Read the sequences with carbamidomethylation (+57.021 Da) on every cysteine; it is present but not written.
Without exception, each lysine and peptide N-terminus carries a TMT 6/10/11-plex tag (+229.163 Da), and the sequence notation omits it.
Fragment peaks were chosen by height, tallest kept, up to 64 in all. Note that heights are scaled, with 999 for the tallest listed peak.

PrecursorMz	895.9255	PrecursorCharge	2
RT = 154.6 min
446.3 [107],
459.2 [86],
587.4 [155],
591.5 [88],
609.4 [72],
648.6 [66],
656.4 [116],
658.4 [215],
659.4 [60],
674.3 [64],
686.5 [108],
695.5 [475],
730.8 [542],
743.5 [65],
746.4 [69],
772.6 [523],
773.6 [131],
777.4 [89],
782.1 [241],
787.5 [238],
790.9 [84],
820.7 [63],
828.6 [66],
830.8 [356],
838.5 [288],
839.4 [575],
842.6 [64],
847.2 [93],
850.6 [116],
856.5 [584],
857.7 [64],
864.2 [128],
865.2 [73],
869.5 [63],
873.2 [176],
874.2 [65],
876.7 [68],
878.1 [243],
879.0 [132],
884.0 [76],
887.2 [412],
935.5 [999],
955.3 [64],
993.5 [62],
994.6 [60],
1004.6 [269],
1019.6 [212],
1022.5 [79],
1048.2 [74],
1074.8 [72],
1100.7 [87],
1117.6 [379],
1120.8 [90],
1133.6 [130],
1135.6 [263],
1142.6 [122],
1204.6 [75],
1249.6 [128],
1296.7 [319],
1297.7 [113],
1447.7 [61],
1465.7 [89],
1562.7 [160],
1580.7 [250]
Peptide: NEGQDATM(+15.99)YCK
Match confidence: 0.90
Other possibilities: none
Chemical formula: C68[13C]8H121N17[15N]2O26S2
Monoisotopic mass: 1789.8381 Da
Bonds covered: 2 of 10
Order taken from the database: E2-Q4, D5-K11
Matched peaks: {"b4": 658.4, "b4 13C": 659.4, "y4-H2O": 828.6, "parent-H2O²⁺": 887.2, "y7": 1133.6, "y10": 1447.7}

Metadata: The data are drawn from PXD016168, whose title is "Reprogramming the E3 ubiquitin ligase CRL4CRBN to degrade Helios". Sampled organism(s): Homo sapiens. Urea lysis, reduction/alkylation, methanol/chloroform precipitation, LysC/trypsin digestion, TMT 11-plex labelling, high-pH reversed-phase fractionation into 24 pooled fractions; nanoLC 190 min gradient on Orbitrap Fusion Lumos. Sample details: run type: fraction series; strain: Jurkat; material: cells; health: T-cell acute lymphoblastic leukemia cell line; time: 4 hours; tmt channels: vehicle (DMSO) x3, ALV1 1 µM, ALV2 1 µM; fraction: 23. Digestion: trypsin. Setup: Orbitrap Fusion Lumos, CID. Expect fragment mass errors of up to 0.5 m/z.